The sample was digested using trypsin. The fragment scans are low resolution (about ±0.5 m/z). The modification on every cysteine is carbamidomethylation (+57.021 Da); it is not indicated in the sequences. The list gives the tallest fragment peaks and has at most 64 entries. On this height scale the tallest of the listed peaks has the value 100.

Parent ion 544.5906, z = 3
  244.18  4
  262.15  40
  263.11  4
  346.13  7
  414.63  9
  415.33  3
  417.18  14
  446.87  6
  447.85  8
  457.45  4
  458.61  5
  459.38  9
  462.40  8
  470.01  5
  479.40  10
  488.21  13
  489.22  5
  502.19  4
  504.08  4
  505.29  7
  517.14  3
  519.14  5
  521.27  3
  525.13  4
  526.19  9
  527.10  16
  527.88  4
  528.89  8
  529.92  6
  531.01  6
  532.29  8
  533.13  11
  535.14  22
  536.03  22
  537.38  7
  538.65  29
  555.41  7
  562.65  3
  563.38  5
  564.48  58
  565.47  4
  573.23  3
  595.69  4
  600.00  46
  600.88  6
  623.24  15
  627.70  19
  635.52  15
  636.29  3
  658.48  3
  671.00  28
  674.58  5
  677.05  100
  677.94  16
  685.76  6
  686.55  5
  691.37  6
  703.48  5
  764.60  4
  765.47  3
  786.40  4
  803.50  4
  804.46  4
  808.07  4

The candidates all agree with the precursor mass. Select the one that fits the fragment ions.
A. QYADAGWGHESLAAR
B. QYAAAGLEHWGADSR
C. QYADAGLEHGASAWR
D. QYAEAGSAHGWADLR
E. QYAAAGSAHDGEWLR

Select B (QYAAAGLEHWGADSR).

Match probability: 99%
Peak annotations: 262.15 (y2), 691.37 (y6), 414.63 (y7²⁺), 479.40 (y8²⁺), 536.03 (y9²⁺), 600.00 (y11²⁺), 635.52 (y12²⁺), 671.00 (y13²⁺), 447.85 (y13³⁺), 804.46 (b8), 417.18 (b4-NH3), 677.05 (b13-H2O²⁺), 488.21 (b5-NH3 or y5-NH3), 564.48 (y10²⁺ or b10²⁺), 538.65 (parent-H2O³⁺)